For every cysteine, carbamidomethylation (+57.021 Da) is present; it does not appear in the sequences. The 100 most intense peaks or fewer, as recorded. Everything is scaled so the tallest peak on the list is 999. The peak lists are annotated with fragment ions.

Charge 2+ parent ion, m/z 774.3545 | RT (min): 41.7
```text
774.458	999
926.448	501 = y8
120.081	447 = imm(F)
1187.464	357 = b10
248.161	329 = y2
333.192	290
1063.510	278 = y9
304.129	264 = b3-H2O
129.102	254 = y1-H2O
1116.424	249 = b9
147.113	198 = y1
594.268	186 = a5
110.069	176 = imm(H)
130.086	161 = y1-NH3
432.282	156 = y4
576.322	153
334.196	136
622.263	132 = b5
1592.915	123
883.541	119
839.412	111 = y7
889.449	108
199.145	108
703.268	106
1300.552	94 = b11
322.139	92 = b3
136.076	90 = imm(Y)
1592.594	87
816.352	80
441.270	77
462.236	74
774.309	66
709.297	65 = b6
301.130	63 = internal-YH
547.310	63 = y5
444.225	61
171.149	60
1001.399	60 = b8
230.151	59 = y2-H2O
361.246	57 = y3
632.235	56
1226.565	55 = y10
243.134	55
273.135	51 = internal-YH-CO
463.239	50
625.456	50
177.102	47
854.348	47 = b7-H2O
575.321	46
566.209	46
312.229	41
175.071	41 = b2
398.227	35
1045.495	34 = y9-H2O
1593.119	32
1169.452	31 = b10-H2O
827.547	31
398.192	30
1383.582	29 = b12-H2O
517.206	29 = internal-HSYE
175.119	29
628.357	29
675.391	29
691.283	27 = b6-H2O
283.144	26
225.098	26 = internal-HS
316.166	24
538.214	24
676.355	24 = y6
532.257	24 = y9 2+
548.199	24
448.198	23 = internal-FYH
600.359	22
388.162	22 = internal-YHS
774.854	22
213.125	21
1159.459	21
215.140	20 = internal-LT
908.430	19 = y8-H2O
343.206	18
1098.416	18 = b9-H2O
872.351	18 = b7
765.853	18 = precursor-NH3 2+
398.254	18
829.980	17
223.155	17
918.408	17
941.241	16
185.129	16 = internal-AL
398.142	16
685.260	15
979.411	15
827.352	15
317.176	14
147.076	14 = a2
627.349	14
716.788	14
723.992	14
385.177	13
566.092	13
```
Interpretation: SSFYHSYEDALTK
Estimated confidence: 0.99
Calculated mass: 1546.6940 Da | Neutral mass: 1546.694 Da | Order not shown by the fragments: none

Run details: Source organism: Schistosoma mansoni. The sample: material: esophageal fragment; time: adult, 45 days after mouse infection. Protease used: trypsin.